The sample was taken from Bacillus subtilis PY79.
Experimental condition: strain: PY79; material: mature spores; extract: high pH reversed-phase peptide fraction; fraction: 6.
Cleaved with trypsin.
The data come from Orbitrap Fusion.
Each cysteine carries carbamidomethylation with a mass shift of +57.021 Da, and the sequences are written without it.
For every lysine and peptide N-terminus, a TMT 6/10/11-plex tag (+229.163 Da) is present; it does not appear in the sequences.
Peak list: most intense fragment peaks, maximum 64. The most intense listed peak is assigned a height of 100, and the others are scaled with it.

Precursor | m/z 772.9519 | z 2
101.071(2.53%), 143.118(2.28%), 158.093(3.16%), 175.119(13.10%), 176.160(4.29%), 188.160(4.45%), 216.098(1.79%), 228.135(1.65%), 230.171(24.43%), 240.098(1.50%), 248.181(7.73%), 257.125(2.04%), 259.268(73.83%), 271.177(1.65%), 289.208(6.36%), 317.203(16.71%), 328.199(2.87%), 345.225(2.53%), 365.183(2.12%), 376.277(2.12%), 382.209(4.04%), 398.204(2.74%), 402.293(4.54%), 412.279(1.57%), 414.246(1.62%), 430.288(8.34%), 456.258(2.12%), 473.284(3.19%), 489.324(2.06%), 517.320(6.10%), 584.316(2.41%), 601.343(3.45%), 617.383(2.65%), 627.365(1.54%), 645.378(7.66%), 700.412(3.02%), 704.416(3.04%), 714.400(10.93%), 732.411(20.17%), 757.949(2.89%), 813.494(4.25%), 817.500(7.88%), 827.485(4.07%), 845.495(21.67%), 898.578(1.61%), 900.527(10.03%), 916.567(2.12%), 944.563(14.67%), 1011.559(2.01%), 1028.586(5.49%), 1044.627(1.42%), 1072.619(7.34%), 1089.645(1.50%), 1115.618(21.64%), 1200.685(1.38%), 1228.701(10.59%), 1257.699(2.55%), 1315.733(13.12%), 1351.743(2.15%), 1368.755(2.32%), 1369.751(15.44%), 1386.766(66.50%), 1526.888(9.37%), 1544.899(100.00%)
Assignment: SLSQSLVQQGIR, 99%
Mods: only the fixed ones; Elemental formula: C63[13C]4H118N19[15N]O21; Precursor error: +0.5 ppm; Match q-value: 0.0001; Source protein: Uncharacterized oxidoreductase YhxC (yhxC, P40397); Protein positions: 203-214; Stretches of unproven order: none
Assignments: 101.071 immonium Q, 158.093 y1-NH3, 175.119 y1, 230.171 cleaved tag, 271.177 y2-NH3, 289.208 a1, 317.203 b1, 328.199 y3-NH3, 345.225 y3, 402.293 a2, 412.279 b2-H2O, 430.288 b2, 456.258 y4-NH3, 473.284 y4, 489.324 a3, 517.320 b3, 584.316 y5-NH3, 601.343 y5, 617.383 a4, 627.365 b4-H2O, 645.378 b4, 700.412 y6, 704.416 a5, 714.400 b5-H2O, 732.411 b5, 813.494 y7, 817.500 a6, 827.485 b6-H2O, 845.495 b6, 900.527 y8, 916.567 a7, 944.563 b7, 1011.559 y9-NH3, 1028.586 y9, 1044.627 a8, 1072.619 b8, 1115.618 y10, 1200.685 b9, 1228.701 y11, 1257.699 b10, 1544.899 precursor